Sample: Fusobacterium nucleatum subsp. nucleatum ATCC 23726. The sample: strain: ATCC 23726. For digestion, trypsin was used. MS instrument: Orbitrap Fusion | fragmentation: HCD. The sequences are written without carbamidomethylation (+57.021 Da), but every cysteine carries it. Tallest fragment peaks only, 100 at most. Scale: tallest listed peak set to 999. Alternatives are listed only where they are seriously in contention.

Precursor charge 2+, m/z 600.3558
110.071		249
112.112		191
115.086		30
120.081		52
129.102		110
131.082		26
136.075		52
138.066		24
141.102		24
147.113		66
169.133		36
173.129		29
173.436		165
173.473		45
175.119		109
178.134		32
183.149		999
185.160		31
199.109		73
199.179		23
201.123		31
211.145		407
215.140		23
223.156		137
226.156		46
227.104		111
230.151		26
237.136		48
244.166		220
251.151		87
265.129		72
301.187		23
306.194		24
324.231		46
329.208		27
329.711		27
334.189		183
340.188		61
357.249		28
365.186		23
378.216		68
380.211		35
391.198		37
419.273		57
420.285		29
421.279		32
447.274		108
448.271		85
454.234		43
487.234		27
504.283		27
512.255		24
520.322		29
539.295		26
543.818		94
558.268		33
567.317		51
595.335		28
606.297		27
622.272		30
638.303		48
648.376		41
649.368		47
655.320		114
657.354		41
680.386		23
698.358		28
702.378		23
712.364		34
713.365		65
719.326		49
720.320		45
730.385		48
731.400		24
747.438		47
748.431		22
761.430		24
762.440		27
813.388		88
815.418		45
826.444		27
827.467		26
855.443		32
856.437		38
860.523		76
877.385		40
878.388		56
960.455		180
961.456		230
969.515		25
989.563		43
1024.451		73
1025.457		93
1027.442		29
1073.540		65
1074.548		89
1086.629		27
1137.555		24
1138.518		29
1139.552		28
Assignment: IPELNLYLPK, almost certain, 99%
Molecular formula: C58H94N12O15; Theoretical neutral mass: 1198.6962 Da; Share of listed intensity explained: 35%; Protein: Amidohydrolase (HMPREF0397_0972, D5RCN7); Position in protein: 24-33; Organism: Fusobacterium nucleatum; Observed mass: 1198.697 Da; Order not shown by the fragments: none
Labelled peaks:
y1-H2O: 129.102
Imm-Y: 136.075
y1: 147.113
a2: 183.149
b2: 211.145
y2-H2O: 226.156
y2: 244.166
b3: 340.188
y3: 357.249
int NLY: 391.198
int LNLY: 504.283
y4: 520.322
y9 2+: 543.818
b5: 567.317
b6: 680.386
y6: 747.438
b7-NH3: 826.444
y7: 860.523
y8: 989.563
y9: 1086.629